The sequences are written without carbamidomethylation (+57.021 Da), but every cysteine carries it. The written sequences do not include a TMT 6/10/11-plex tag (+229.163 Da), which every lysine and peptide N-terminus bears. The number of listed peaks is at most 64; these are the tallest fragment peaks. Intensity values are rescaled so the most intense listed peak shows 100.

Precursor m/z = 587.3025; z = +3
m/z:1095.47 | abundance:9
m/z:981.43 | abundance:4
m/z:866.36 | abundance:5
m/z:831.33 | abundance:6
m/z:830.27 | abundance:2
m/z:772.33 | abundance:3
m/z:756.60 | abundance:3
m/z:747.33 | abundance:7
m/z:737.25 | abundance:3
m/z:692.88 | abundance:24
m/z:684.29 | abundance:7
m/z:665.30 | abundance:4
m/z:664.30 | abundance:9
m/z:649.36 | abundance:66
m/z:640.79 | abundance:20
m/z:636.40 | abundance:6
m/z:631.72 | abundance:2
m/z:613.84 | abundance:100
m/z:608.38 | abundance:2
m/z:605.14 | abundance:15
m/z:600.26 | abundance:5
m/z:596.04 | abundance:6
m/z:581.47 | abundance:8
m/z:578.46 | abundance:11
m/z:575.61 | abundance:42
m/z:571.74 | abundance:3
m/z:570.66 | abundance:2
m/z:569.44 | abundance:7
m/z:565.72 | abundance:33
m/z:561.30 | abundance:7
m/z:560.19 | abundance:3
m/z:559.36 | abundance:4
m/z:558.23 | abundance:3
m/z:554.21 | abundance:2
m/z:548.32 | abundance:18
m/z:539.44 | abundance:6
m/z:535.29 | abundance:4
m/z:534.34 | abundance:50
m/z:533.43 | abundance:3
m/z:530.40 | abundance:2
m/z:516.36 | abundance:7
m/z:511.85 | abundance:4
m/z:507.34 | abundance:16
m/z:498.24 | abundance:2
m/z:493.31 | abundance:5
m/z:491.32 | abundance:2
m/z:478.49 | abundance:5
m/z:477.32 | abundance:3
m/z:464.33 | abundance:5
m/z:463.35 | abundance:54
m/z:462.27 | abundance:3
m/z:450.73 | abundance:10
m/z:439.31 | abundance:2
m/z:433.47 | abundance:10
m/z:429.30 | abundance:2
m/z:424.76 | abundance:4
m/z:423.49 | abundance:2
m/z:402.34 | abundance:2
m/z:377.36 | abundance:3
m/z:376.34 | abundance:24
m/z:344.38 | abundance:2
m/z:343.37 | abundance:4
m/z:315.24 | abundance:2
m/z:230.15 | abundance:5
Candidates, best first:
1) TFSATEDNMASK | 99%
Mods: only the fixed ones
Molecular formula: C69[13C]8H124N16[15N]2O26S
Error: -0.4 ppm
Matched intensity: 59%
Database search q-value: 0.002
Organism: Mus musculus
Observed mass: 1758.886 Da
Annotated peaks: 376.34 y1, 463.35 y2, 534.34 y3, 636.40 b4, 981.43 b7, 491.32 b7(2+), 1095.47 b8, 548.32 b8(2+), 613.84 b9(2+), 649.36 b10(2+), 692.88 b11(2+), 516.36 y3-H2O, 605.14 b9-H2O(2+), 640.79 b10-H2O(2+) or b10-NH3(2+), 377.36 y1+i, 464.33 y2+i, 535.29 y3+i

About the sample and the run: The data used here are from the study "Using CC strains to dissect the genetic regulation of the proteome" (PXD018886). Taxonomy: Mus musculus. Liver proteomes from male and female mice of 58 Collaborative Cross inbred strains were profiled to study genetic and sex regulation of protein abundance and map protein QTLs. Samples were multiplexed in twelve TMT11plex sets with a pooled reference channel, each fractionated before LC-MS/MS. Experimental condition: material: liver; strain: Collaborative Cross inbred strains (mixed); mixed: 10 Collaborative Cross mice of both sexes plus pooled reference channel. Digestion protease: trypsin. Data were collected with CID fragmentation on Orbitrap Fusion Lumos. Fragment m/z values are accurate only to about 0.5.